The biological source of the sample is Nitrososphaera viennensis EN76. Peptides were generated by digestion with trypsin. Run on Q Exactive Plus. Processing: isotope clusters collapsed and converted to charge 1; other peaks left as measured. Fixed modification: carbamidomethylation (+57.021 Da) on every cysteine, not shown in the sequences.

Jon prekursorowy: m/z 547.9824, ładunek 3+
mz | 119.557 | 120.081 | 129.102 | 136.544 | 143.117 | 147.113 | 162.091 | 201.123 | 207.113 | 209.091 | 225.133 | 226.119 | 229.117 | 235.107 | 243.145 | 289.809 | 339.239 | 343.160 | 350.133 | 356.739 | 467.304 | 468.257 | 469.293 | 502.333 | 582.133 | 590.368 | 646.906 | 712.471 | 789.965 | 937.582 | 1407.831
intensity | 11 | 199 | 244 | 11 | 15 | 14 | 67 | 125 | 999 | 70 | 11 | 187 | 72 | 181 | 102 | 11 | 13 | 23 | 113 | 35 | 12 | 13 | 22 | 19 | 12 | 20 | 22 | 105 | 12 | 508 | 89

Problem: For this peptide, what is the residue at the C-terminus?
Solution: Residue: lysine (K).

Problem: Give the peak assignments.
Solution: 147.113 y1+ | 502.333 y4+ | 712.471 y6+ | 356.739 y6++ | 937.582 y9+ | 469.293 y9++ | 590.368 y11++ | 646.906 y12++ | 1407.831 y13+ | 235.107 b2+ | 350.133 b3+ | 129.102 y1-H2O+ | 207.113 a2+ | 201.123 internal DI-CO | 226.119 internal PGA | 229.117 internal DI | 243.145 internal NK | 339.239 internal PIK | 343.160 internal DIN | 120.081 imm(F)

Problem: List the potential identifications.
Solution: SFDINKPGAPIKQVK
Assignment confidence: very high, 99%
Not ruled out: none found

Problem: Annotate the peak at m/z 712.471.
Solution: The signal at m/z 712.471 is annotated y6+: the last 6 residues (PIKQVK), charge 1+.

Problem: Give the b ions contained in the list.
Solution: b2 and b3.